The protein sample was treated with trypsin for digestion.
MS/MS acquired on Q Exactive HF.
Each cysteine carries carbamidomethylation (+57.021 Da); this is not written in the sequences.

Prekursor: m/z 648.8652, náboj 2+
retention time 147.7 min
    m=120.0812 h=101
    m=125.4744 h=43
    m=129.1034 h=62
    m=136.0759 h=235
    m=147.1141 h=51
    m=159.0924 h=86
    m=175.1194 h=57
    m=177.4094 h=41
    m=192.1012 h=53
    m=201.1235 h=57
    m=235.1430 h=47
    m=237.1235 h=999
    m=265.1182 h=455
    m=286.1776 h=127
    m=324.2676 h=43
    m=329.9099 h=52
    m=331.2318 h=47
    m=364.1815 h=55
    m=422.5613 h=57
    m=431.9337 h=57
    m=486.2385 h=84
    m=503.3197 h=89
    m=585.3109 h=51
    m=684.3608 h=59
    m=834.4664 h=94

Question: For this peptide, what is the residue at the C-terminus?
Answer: Residue: lysine (K).

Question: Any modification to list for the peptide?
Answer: No, nothing to report.

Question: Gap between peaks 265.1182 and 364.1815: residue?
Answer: Subtraction gives 99.0633, which matches the residue mass of valine (V) (99.0684).

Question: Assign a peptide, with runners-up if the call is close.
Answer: TYVVSMLTALAK
ID confidence: confident

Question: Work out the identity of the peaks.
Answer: y_1-H2O at 129.1034, imm(Y) at 136.0759, y_1 at 147.1141, y_2-NH3 at 201.1235, a_2 at 237.1235, b_2 at 265.1182, int(VVS) at 286.1776, y_3 at 331.2318, b_3 at 364.1815, y_5 at 503.3197, y_8 at 834.4664

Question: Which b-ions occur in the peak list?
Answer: b2 and b3.

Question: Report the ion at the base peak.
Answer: That peak, m/z 237.1235, is a_2: the first 2 residues (TY), charge 1+, minus CO.

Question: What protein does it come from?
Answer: Cytosol non-specific dipeptidase (pepD, B4EUU6, Proteus mirabilis), residues 373 to 384.

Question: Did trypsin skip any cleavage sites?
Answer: None.